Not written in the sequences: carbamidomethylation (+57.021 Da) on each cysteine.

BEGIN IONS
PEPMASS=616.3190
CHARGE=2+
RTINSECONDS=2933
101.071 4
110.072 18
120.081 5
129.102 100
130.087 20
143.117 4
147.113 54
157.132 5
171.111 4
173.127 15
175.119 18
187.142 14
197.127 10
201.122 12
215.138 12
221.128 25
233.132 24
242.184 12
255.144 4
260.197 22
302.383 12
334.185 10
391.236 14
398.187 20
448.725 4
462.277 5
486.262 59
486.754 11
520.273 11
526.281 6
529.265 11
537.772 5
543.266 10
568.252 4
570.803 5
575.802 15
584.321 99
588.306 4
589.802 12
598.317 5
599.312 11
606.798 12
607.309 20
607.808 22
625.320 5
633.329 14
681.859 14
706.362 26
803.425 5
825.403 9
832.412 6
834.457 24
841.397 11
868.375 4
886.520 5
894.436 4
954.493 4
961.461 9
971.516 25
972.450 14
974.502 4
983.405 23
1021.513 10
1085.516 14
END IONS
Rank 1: M[Oxidation]LHKWEMLK
Assignment confidence: 99%
Molecular formula: C56H90N14O13S2 | Monoisotopic mass: 1230.6253 Da | From protein: Serine/threonine-protein kinase MRCK gamma (CDC42BPG, Q6DT37) | Position in protein: 101-109
Peaks accounted for: [(129.10, "y1-H2O"), (584.32, "prec-CH4SO^2"), (486.26, "y7^2"), (147.11, "y1"), (706.36, "y5"), (971.52, "y7"), (233.13, "a2"), (834.46, "y6"), (607.81, "prec-NH3^2"), (260.20, "y2"), (607.31, "prec-H2O^2"), (130.09, "y1-NH3"), (398.19, "b3"), (110.07, "imm H"), (391.24, "y3"), (972.45, "b7"), (1085.52, "b8"), (242.18, "y2-H2O"), (520.27, "y4"), (841.40, "b6"), (543.27, "b8^2"), (197.13, "b2-CH4SO"), (526.28, "b4"), (954.49, "y7-NH3")]

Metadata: Species sampled: Homo sapiens. The protein sample was treated with trypsin for digestion. Fragmentation mode: HCD.